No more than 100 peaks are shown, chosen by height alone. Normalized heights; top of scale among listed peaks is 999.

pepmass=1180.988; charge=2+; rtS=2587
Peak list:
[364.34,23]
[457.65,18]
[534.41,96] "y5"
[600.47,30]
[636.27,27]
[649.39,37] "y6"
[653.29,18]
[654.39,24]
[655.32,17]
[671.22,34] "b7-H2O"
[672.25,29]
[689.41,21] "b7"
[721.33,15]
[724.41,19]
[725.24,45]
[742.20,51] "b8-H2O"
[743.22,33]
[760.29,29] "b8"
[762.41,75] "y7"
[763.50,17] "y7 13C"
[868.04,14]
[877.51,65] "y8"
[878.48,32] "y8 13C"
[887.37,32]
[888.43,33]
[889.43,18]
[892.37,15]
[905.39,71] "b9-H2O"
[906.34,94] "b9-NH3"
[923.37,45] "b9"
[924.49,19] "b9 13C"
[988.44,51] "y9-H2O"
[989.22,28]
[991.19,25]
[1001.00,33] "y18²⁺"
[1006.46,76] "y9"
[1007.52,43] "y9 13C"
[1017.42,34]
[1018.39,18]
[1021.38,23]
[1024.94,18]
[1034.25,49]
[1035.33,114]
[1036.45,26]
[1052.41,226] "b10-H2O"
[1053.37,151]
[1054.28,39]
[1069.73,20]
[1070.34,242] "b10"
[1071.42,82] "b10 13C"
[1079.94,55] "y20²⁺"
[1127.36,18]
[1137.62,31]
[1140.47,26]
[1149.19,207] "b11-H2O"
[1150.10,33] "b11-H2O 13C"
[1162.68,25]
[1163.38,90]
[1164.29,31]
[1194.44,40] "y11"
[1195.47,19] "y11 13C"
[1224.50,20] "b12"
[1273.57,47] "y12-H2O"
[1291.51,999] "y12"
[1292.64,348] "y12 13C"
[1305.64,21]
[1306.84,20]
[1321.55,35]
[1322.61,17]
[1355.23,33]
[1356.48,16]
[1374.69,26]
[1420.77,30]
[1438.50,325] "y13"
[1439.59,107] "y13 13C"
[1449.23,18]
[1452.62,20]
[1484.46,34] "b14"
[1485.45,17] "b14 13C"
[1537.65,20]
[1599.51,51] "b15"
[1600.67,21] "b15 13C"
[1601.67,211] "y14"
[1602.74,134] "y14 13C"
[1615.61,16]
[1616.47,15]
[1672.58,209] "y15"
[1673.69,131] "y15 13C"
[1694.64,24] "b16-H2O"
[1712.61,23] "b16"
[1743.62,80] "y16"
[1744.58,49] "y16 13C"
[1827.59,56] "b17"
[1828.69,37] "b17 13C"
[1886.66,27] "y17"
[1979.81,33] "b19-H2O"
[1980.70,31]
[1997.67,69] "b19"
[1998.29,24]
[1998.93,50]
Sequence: SDGTNE[+14.0157]AAYM[+15.9949]PGMEDLDGIGC[+57.0215]K (0.90)
Backbone bonds with an ion: 16 of 21; Neutral mass: 2359.961 Da; Order not shown by the fragments: S1-D2, G3-T4, G18-I19, G20-K22

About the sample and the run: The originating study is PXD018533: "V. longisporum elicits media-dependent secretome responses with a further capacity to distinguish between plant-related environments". Taxon: Verticillium longisporum. Experimental condition: strain: Vl43; material: culture supernatant (exoproteome); medium: simulated xylem medium; time: 4 days in test medium after 4 days pre-culture. Proteolysis was carried out with trypsin. Mass spectrometer LTQ Orbitrap Velos, fragmentation CID. The fragment scans are low resolution (about ±0.5 m/z).